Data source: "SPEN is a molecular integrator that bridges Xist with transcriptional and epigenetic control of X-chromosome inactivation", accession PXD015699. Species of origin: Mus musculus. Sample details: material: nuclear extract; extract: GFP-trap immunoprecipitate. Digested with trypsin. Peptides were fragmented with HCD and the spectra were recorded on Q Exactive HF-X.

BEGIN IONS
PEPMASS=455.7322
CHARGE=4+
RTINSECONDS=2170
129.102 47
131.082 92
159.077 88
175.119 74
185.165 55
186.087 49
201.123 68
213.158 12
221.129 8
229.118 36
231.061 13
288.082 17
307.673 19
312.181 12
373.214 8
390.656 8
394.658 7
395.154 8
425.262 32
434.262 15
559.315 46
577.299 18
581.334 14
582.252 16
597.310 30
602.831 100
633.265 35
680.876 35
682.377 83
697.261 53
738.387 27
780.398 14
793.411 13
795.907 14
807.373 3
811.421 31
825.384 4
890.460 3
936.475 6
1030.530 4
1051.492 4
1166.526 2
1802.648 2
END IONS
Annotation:
  602.831 y11++
  131.082 a2
  159.077 b2
  175.119 y1
  201.123 DI-CO internal
  559.315 y10++
  229.118 DI internal
  680.876 y13++
  425.262 y3
  738.387 y14++
  288.082 DDG internal
  795.907 y15++
  231.061 DD internal
  312.181 y2
  373.214 y10+++
  890.460 y8-NH3
Proposed sequence: SAADDGVSPLRGGPDIHR (very strong, 98%)
Mods: none | Formula: C75H122N26O27 | Mass error: +1.3 ppm | Explained intensity: 54% | Bonds covered: 9 of 17 | Source protein: NEDD4-binding protein 2-like 2 (N4bp2l2, Q8JZS6) | Taxon: Mus musculus | Neutral mass: 1818.900 Da